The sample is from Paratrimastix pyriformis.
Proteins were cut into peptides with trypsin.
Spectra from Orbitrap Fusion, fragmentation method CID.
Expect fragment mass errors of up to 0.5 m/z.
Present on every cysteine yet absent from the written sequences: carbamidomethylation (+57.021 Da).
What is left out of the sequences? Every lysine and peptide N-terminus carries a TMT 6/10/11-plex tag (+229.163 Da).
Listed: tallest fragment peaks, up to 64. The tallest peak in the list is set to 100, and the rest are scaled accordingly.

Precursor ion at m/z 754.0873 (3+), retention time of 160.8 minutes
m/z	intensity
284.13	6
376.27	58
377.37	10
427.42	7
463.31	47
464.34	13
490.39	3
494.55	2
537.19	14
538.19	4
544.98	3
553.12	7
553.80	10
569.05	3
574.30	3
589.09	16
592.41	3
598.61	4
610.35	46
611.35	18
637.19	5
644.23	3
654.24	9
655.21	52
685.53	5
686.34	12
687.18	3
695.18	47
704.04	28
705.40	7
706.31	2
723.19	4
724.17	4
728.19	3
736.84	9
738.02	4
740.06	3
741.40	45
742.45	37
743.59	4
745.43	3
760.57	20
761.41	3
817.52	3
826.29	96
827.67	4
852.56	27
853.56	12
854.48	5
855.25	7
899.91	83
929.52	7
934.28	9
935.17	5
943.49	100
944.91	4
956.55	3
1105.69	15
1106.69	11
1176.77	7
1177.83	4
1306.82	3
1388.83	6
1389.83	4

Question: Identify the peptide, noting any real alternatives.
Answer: LFFNTPGVAETIMFSK (99%)

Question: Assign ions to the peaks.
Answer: y1+ at 376.27, y2+ at 463.31, y3+ at 610.35, y4+ at 741.40, b2+ at 490.39, b5+ at 852.56, b8+ at 1105.69, b8++ at 553.80, b9+ at 1176.77, b9++ at 589.09, b11++ at 704.04, b12++ at 760.57, b13++ at 826.29, b14++ at 899.91, b15++ at 943.49, y3-H2O+ at 592.41, b11-H2O+ at 1388.83, b11-H2O++ at 695.18, b15-H2O++ at 934.28, y1+ isotope at 377.37, y2+ isotope at 464.34, y3+ isotope at 611.35, b5+ isotope at 853.56, b8+ isotope at 1106.69, b9+ isotope at 1177.83, b11-H2O+ isotope at 1389.83

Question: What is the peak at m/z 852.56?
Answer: The m/z 852.56 peak is b5+, meaning the first 5 residues (LFFNT), charge 1+.